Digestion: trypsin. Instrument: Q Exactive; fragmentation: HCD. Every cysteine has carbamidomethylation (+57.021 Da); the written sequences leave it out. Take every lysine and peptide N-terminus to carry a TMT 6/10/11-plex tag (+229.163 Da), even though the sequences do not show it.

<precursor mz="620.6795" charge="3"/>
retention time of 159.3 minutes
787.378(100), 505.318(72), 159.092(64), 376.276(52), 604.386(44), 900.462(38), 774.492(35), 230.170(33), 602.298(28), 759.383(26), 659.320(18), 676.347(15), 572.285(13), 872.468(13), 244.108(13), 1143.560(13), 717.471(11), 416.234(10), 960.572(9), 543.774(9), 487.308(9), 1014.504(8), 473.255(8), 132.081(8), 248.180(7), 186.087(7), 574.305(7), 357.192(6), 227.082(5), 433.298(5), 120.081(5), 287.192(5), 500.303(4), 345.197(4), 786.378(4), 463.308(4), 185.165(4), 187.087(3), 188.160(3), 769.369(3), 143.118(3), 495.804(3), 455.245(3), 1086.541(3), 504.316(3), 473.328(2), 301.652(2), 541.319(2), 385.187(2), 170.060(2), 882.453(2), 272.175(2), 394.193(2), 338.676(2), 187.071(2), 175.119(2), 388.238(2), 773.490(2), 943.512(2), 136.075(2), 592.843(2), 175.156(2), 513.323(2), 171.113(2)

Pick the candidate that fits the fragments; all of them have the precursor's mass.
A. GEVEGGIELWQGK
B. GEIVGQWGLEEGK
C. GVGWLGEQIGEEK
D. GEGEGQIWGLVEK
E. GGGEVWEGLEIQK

GEGEGQIWGLVEK, labeled D. Tally of matched b and y ions: 4 for A, 4 for B, 3 for C, 15 for D and 2 for E.

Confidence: 99%
Assignments: b6 (787.38), y2 (505.32), imm(W) (159.09), y1 (376.28), y3 (604.39), b7 (900.46), y5 (774.49), intact tag (230.17), b4 (602.30), a6 (759.38), b5 (659.32), a7 (872.47), internal WG (244.11), b9 (1143.56), y4 (717.47), b2 (416.23), y6 (960.57), y2-H2O (487.31), b3 (473.26), internal GQ (186.09), a4 (574.31), internal IWG (357.19), b1 (287.19), b6-H2O (769.37), internal GL-CO (143.12), b3-H2O (455.25), b8 (1086.54), b7-H2O (882.45), internal EG (187.07), a2 (388.24), y8-NH3++ (592.84), internal GL (171.11)